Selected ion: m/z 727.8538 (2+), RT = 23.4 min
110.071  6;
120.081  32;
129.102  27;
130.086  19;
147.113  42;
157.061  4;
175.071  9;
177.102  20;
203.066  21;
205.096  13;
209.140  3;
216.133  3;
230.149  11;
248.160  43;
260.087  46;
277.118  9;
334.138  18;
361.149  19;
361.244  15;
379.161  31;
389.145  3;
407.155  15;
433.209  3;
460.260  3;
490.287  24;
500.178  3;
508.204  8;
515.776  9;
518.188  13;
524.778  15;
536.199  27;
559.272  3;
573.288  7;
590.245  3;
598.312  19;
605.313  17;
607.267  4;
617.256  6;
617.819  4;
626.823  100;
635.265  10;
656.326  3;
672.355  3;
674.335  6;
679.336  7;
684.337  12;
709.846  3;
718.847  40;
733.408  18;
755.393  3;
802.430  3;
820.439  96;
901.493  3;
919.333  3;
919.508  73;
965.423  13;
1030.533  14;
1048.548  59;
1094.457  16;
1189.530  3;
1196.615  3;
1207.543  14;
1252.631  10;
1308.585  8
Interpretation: SDGFEVSKDELTK
Match probability: 99%
Theoretical neutral mass: 1453.6937 Da
Precursor error: -0.4 ppm
Intensity explained: 93%
Bond coverage: 12 of 12
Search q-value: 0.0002
Measured neutral mass: 1453.693 Da
Stretches of unproven order: none
Assigned peaks:
* 120.081 = F immonium
* 129.102 = y1-H2O
* 130.086 = y1-NH3
* 147.113 = y1
* 175.071 = a2
* 177.102 = GF-CO internal
* 203.066 = b2
* 205.096 = GF internal
* 216.133 = SK internal
* 230.149 = y2-H2O
* 248.160 = y2
* 260.087 = b3
* 277.118 = FE internal
* 334.138 = GFE internal
* 361.244 = y3
* 379.161 = a4
* 389.145 = b4-H2O
* 407.155 = b4
* 433.209 = GFEV internal
* 460.260 = y8++
* 490.287 = y4
* 508.204 = a5
* 515.776 = y9-H2O++
* 518.188 = b5-H2O
* 524.778 = y9++
* 536.199 = b5
* 598.312 = y10++
* 605.313 = y5
* 607.267 = a6
* 617.256 = b6-H2O
* 617.819 = y11-H2O++
* 626.823 = y11++
* 635.265 = b6
* 684.337 = y12++
* 718.847 = precursor-H2O++
* 733.408 = y6
* 802.430 = y7-H2O
* 820.439 = y7
* 901.493 = y8-H2O
* 919.508 = y8
* 965.423 = b9
* 1030.533 = y9-H2O
* 1048.548 = y9
* 1094.457 = b10
* 1189.530 = b11-H2O
* 1207.543 = b11
* 1252.631 = y11
* 1308.585 = b12

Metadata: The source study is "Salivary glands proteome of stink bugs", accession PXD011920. The sample: material: salivary glands (mature females); extract: soluble protein, trypsin digest. Peptides were generated by digestion with trypsin. Recorded on Q Exactive Plus.